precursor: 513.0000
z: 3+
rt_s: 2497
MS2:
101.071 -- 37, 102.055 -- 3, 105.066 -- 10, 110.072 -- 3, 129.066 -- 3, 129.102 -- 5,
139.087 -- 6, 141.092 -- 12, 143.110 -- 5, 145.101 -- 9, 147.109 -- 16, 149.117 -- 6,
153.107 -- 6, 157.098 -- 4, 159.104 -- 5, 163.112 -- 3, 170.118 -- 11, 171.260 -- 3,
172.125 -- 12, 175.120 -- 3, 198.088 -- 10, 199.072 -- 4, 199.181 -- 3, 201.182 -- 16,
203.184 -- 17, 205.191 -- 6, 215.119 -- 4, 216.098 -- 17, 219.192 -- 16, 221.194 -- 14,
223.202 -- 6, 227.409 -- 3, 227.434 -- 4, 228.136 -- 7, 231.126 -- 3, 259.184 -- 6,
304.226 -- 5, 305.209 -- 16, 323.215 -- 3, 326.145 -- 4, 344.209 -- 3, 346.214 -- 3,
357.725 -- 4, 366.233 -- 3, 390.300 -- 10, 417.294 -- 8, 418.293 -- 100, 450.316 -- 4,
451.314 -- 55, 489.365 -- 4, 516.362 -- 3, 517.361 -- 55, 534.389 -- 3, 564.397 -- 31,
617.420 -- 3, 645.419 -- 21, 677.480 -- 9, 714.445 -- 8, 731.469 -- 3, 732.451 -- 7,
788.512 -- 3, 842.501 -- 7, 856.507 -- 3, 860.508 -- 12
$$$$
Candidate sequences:
  [iTRAQ8plex]-LVQSQLLK[iTRAQ8plex] (prob. 0.99)
Modified residues: an iTRAQ 8-plex tag on the N-terminus and an iTRAQ 8-plex tag on K8; Chemical formula: C56[13C]14H125N17[15N]2O18; Precursor mass error: -5.1 ppm; Cleavages seen: 7 of 7; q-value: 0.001
Fragment matches: 101.071 -> immonium Q, 198.088 -> int QS-H2O, 216.098 -> int QS, 305.209 -> whole tag, 390.300 -> a1, 418.293 -> b1, 451.314 -> y1, 489.365 -> a2, 517.361 -> b2, 564.397 -> y2, 617.420 -> a3, 645.419 -> b3, 677.480 -> y3, 714.445 -> b4-H2O, 732.451 -> b4, 788.512 -> y4-NH3, 842.501 -> b5-H2O, 860.508 -> b5

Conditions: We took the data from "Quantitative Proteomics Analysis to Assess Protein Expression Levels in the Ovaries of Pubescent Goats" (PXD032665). Source organism: Capra hircus. Conditions of this sample: strain: Anhui white goat; material: ovary; itraq mix: prepubertal and pubertal ovaries. Cleaved with trypsin. Analysis was carried out on Q Exactive HF.